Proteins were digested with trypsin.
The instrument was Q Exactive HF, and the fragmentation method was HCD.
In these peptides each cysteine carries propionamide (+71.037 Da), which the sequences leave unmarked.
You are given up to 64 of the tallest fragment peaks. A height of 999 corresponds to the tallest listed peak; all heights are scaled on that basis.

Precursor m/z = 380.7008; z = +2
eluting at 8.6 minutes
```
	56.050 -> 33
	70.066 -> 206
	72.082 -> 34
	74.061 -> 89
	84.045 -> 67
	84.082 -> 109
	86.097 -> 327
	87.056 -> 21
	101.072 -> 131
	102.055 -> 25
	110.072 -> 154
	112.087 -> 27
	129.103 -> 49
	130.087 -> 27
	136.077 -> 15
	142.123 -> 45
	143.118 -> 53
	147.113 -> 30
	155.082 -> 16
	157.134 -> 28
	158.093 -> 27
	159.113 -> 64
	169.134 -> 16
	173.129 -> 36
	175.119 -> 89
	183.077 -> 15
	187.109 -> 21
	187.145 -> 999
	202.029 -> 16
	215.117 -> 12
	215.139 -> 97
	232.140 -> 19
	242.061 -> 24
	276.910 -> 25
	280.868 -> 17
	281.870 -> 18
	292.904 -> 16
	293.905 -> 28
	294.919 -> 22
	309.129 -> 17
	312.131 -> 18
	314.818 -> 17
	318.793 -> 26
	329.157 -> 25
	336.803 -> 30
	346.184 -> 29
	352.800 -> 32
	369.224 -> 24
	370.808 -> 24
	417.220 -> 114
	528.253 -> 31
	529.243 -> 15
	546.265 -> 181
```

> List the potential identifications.
#1 TIEANGR (prob. 99%)

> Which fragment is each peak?
- 175.12: y1
- 232.14: y2
- 346.18: y3
- 417.22: y4
- 546.27: y5
- 215.14: b2
- 158.09: y1-NH3
- 215.12: y2-NH3
- 329.16: y3-NH3
- 528.25: y5-H2O
- 74.06: a1
- 187.15: a2
- 84.05: Imm-E-H2O
- 86.10: Imm-L/I
- 87.06: Imm-N
- 102.06: Imm-E
- 112.09: Imm-R-NH3

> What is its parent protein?
Dihydropyrimidinase-related protein 1 (CRMP1, Q14194), residues 57 to 63.

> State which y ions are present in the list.
y1, y2, y3, y4 and y5.

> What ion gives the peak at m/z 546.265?
You are looking at y5 at m/z 546.265, which corresponds to the last 5 residues (EANGR), charge 1+.